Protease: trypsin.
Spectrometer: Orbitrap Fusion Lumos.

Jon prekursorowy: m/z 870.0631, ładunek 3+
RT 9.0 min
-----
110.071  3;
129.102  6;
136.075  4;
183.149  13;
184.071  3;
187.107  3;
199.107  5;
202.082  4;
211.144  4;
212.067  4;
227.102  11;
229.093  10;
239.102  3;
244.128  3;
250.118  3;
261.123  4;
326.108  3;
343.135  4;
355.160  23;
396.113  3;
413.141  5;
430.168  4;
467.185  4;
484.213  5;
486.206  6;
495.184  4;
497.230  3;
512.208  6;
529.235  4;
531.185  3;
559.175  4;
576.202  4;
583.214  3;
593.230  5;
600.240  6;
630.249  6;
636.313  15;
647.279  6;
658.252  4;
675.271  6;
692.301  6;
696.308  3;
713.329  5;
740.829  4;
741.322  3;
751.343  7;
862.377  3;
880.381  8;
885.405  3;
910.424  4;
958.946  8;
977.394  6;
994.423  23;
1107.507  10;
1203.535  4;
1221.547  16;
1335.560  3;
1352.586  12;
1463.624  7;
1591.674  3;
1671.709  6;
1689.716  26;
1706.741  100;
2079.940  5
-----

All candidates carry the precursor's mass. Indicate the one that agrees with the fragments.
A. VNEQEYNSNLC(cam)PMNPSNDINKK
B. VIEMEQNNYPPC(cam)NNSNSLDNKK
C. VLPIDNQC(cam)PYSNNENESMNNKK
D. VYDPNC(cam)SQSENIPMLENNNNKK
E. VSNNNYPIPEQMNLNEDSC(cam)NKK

It is E, VSNNNYPIPEQMNLNEDSC(cam)NKK.

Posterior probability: 0.99
Peak annotations: 129.102 (y1-H2O), 136.075 (imm. Y), 183.149 (internal-PI-CO), 184.071 (internal-SN-H2O), 187.107 (b2), 199.107 (internal-PE-CO), 202.082 (internal-SN), 211.144 (internal-PI), 227.102 (internal-PE), 229.093 (internal-NN), 261.123 (internal-YP), 343.135 (internal-NNN), 355.160 (internal-PEQ), 430.168 (internal-SNNN), 512.208 (b5-NH3), 529.235 (b5), 600.240 (internal-PEQMN), 636.313 (y5), 675.271 (b6-NH3), 692.301 (b6), 713.329 (internal-PEQMNL), 740.829 (y12^2), 751.343 (y6), 862.377 (y7-H2O), 880.381 (y7), 885.405 (b8-NH3), 910.424 (y15^2), 958.946 (y16^2), 977.394 (y8-NH3), 994.423 (y8), 1107.507 (y9), 1203.535 (y10-H2O), 1221.547 (y10), 1335.560 (y11-NH3), 1352.586 (y11), 1463.624 (y12-NH3), 1591.674 (y13-H2O), 1689.716 (y14-NH3), 1706.741 (y14), 2079.940 (y17)